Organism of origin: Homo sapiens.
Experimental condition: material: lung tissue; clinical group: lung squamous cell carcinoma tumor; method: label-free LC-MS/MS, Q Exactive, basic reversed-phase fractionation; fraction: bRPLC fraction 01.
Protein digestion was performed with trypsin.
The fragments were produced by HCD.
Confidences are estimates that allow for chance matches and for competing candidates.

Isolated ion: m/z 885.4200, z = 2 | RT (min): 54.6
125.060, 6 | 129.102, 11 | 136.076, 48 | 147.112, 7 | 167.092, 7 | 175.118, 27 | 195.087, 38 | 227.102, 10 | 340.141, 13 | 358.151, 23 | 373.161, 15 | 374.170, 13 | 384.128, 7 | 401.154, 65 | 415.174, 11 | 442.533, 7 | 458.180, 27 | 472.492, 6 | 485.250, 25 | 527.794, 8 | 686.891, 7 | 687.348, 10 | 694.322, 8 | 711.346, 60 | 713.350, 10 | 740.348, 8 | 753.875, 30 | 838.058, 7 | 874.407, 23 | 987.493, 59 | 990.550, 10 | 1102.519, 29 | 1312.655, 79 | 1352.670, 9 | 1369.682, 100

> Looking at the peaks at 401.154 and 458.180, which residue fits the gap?
The distance between the peaks is 57.026, which fits the residue mass of glycine (G), 57.021.

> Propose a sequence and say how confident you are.
1) [Carbamyl]-GYHGPLDLYPEFYR (0.99)

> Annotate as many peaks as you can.
136.076 (immonium Y); 167.092 (HG-CO internal); 175.118 (y(1)); 195.087 (HG internal); 227.102 (PE internal); 358.151 (YHG internal); 373.161 (a(3)); 374.170 (PEF internal); 401.154 (b(3)); 458.180 (b(4)); 485.250 (y(3)); 694.322 (y(5)-NH3); 711.346 (y(5)); 753.875 (y(12) 2+); 874.407 (y(6)); 987.493 (y(7)); 1102.519 (y(8)); 1312.655 (y(10)); 1369.682 (y(11))